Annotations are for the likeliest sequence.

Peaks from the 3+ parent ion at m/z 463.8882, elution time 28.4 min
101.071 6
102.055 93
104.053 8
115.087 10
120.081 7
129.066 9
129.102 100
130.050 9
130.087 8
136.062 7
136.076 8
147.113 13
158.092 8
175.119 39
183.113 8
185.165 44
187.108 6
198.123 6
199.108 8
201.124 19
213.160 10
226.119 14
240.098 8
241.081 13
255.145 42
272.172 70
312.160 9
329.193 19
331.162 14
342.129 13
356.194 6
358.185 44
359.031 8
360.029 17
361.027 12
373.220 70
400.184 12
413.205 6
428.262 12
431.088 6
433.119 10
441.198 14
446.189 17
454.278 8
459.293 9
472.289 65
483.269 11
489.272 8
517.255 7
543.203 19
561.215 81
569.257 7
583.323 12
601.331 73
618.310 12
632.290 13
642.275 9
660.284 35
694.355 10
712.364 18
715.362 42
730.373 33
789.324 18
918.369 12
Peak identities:
102.055	Imm-E
158.092	y1-NH3
175.119	y1
183.113	internal-VT-H2O
198.123	b2-H2O
199.108	b2-NH3
201.124	internal-VT
255.145	y2-NH3
272.172	y2
331.162	b3
356.194	y3-NH3
373.220	y3
433.119	internal-SDDD
446.189	b4
454.278	y4-H2O
472.289	y4
543.203	b5-H2O
561.215	b5
583.323	y5-H2O
601.331	y5
632.290	a6
642.275	b6-H2O
660.284	b6
712.364	y6-H2O
730.373	y6
789.324	b7
918.369	b8
Top candidate: KSDDDVEEVTPR
Confidence: 0.99
Lower-ranked matches: nothing close
PTMs: none | Monoisotopic mass: 1388.6420 Da | Explained intensity: 59% | Bonds covered: 9 of 11 | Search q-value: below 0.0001 | Protein: DNA topoisomerase 2 (Top2, P15348) | Residues: 1343-1354 | Observed mass: 1388.643 Da

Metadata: Sample species: Drosophila melanogaster. The protease here was trypsin. How were the spectra acquired? On Q Exactive, using HCD.